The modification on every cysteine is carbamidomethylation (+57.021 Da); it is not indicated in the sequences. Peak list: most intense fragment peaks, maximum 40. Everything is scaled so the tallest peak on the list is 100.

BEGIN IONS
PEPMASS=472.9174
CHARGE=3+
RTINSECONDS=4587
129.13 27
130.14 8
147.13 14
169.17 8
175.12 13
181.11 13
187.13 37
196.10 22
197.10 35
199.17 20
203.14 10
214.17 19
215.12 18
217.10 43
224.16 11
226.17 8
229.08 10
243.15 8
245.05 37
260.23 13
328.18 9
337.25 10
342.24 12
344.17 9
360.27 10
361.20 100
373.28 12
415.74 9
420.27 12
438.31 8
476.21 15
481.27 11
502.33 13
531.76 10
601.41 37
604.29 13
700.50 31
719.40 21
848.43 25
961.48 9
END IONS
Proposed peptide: QLLTLEDKDWR (confident, 99%)
Modifications: none | Precursor error: -7.4 ppm | Share of listed intensity explained: 42% | Source protein: 40S ribosomal protein S9 (AB1Y20_003902, A0AB34J926) | Residues: 60-70 | Organism: Prymnesium parvum
Assignments:
175.12  y1
361.20  y2
181.11  y2++
476.21  y3
604.29  y4
719.40  y5
360.27  y5++
848.43  y6
961.48  y7
481.27  y7++
531.76  y8++
344.17  y2-NH3
415.74  y6-H2O++
224.16  b2-H2O
337.25  b3-H2O
169.17  b3-H2O++
438.31  b4-H2O
214.17  a2

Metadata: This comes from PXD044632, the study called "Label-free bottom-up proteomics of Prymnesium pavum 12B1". Taxonomy: Prymnesium parvum. Sample details: strain: 12B1; material: lyophilized cell pellet; extract: tryptic peptides (urea/SDS lysate). Proteins were cut into peptides with trypsin. Spectra were acquired by HCD fragmentation; the instrument was Orbitrap Fusion. Low-resolution MS/MS; allow 0.5 m/z on fragment masses.